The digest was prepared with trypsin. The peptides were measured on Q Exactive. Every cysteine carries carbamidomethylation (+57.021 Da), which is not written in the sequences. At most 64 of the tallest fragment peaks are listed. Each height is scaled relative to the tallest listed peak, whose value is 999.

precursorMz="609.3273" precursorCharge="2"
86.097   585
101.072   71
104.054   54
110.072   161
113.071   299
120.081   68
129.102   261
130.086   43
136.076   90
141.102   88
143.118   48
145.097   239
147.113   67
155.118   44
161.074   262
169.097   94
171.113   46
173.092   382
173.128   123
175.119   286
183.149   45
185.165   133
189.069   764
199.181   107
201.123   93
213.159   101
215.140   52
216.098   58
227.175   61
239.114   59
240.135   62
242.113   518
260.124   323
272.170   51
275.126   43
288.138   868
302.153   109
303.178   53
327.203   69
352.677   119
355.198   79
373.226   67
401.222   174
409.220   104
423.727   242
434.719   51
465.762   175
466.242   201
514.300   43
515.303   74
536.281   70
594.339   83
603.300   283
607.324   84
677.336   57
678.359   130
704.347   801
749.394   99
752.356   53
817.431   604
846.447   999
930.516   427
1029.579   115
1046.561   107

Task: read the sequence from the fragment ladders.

The precursor's neutral mass is 1216.640 Da, given m/z 609.3273 and charge 2+.

y series read C-terminus first; origin at water plus a proton (19.018):
y1 175.119: +156.101 = R
y2 303.178: +128.059 = Q
y3 466.242: +163.064 = Y
y4 603.300: +137.058 = H
y5 704.347: +101.047 = T
y6 817.431: +113.084 = L/I
y7 930.516: +113.085 = L/I
y8 1029.579: +99.063 = V
From: last y ion; to: whole peptide (MH+); difference: 188.07 = a gap consistent with G + M, or S + T

b ions, from the N-terminus, starting at a proton (1.007):
b2 189.069: +188.062 = a gap consistent with G + M, or S + T
b3 288.138: +99.069 = V
b4 401.222: +113.084 = L/I

So far the sequence reads (188.062 Da)VLLTHYQR, with masses in place of the unread parts. L stands for leucine or isoleucine, which have the same mass.

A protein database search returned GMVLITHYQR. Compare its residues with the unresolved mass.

188.062 Da is GM, whose residues add up to 188.062.
Peptide mass: 1216.639 Da (calculated).

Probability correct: 99%
Assigned peaks: 86.10 immonium L/I | 101.07 immonium Q | 104.05 immonium M | 110.07 immonium H | 136.08 immonium Y | 161.07 a2 | 175.12 y1 | 185.17 int. VL-CO | 189.07 b2 | 199.18 int. LI-CO | 213.16 int. VL | 215.14 int. IT | 227.18 int. LI | 239.11 int. TH | 288.14 b3 | 303.18 y2 | 352.68 y5++ | 373.23 a4 | 401.22 b4 | 409.22 y6++ | 465.76 y7++ | 466.24 y3 | 603.30 y4 | 704.35 y5 | 817.43 y6 | 930.52 y7 | 1029.58 y8